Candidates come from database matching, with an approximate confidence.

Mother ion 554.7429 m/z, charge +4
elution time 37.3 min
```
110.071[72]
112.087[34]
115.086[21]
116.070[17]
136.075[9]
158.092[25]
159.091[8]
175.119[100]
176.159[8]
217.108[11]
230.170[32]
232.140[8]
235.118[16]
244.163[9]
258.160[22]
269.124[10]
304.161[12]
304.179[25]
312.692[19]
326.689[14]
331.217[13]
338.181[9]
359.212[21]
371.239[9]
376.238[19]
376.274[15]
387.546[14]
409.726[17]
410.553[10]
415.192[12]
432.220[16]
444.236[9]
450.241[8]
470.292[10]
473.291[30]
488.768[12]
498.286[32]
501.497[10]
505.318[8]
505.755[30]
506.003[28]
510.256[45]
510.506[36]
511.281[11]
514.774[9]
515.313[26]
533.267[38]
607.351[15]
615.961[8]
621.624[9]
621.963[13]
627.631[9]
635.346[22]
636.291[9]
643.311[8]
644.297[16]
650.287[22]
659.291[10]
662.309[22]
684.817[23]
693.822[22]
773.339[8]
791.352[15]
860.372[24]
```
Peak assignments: {"175.12": "y(1)", "304.16": "y(2)", "432.22": "y(3)", "533.27": "y(4)", "662.31": "y(5)", "791.35": "y(6)", "359.21": "b(1)", "515.31": "b(2)", "258.16": "b(2)^2", "326.69": "b(3)^2", "158.09": "y(1)-17", "415.19": "y(3)-17", "644.30": "y(5)-18", "773.34": "y(6)-18", "860.37": "y(7)-98", "498.29": "b(2)-17", "635.35": "b(3)-17", "409.73": "b(5)-98^2", "331.22": "a(1)", "235.12": "internal HP", "110.07": "imm H", "112.09": "imm R-17", "159.09": "imm W", "230.17": "whole tag"}
Candidate: [TMT6plex]-ERHPS[Phospho]WRS[Phospho]EETQER
Probability: 99%
Modifications: a TMT 6/10/11-plex tag on the N-terminus, phosphorylation on S5 and phosphorylation on S8 | Chemical formula: C83[13C]4H137N28[15N]O35P2 | Monoisotopic mass: 2214.9412 Da | Precursor error: +0.6 ppm | Share of listed intensity explained: 50% | Bonds covered: 9 of 13 | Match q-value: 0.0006 | Protein: Eukaryotic translation initiation factor 4B (EIF4B, P23588) | Protein's organism: Homo sapiens | Residues whose order the peaks leave open: P4-S8

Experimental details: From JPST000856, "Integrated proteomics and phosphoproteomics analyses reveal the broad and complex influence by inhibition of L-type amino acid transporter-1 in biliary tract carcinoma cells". Biological source: Homo sapiens. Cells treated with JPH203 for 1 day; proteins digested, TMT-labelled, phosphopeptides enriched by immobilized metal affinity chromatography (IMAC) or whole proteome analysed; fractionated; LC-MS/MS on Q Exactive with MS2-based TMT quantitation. Conditions of this sample: strain: KKU-100; material: biliary tract cancer cells; extract: IMAC phosphopeptide enrichment. Protease used: trypsin. Instrument = Q Exactive.